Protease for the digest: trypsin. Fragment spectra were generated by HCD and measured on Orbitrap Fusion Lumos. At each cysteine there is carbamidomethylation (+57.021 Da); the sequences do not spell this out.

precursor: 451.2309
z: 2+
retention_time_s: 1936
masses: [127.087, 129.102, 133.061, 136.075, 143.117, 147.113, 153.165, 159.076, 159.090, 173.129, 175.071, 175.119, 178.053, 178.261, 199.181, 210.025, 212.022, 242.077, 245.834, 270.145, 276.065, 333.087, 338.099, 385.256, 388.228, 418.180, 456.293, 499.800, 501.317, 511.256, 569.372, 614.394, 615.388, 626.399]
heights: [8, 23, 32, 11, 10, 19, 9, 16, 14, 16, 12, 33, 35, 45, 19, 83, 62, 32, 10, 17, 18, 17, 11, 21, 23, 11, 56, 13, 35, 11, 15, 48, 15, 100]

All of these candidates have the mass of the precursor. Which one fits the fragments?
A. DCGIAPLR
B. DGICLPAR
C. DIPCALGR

Answer: A
b and y ions matched to peaks: 7 for A, 2 for B and 1 for C.

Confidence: high, 99%
Explained peaks:
175.119,y1
385.256,y3
456.293,y4
569.372,y5
626.399,y6
276.065,b2
333.087,b3